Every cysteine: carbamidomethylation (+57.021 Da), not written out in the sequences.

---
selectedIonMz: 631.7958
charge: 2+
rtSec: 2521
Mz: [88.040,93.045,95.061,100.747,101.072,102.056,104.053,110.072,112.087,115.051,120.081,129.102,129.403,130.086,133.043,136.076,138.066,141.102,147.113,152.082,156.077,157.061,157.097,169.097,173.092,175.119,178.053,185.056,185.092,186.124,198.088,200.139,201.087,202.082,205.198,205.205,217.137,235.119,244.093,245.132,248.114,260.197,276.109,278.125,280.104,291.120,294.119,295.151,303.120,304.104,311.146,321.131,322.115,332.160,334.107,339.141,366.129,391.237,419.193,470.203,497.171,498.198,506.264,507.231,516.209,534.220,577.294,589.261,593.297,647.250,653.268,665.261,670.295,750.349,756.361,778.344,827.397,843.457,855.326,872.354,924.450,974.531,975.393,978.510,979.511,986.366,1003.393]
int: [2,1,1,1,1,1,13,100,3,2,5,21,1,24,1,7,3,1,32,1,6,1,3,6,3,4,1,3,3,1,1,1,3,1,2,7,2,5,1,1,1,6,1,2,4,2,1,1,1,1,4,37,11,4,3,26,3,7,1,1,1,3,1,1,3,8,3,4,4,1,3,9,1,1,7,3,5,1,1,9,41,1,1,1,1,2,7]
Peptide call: SNHPAYSDMIK 0.99
PTMs: none | Elemental formula: C54H83N15O18S | Calculated mass: 1261.5761 Da | Precursor mass error: +0.7 ppm | Bonds covered: 9 of 10 | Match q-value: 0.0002 | Observed mass: 1261.577 Da | Residues whose order the peaks leave open: S1-N2
Annotated peaks:
| m/z | ion |
|---|---|
| 147.11 | y_1 |
| 260.20 | y_2 |
| 391.24 | y_3 |
| 506.26 | y_4 |
| 593.30 | y_5 |
| 756.36 | y_6 |
| 827.40 | y_7 |
| 924.45 | y_8 |
| 202.08 | b_2 |
| 339.14 | b_3 |
| 507.23 | b_5 |
| 670.30 | b_6 |
| 872.35 | b_8 |
| 1003.39 | b_9 |
| 129.10 | y_1-18 |
| 130.09 | y_1-17 |
| 185.06 | b_2-17 |
| 321.13 | b_3-18 |
| 322.12 | b_3-17 |
| 653.27 | b_6-17 |
| 855.33 | b_8-17 |
| 986.37 | b_9-17 |
| 311.15 | a_3 |
| 975.39 | a_9 |
| 141.10 | PA-28 internal |
| 169.10 | PA internal |
| 217.14 | MI-28 internal |
| 235.12 | HP internal |
| 245.13 | MI internal |
| 332.16 | PAY internal |
| 334.11 | SDM internal |
| 366.13 | YSD internal |
| 419.19 | PAYS internal |
| 497.17 | YSDM internal |
| 534.22 | PAYSD internal |
| 665.26 | PAYSDM internal |
| 88.04 | Imm-D |
| 104.05 | Imm-M |
| 110.07 | Imm-H |
| 136.08 | Imm-Y |

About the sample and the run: Enzymatic digestion was performed using trypsin. The instrument in this experiment was Q Exactive.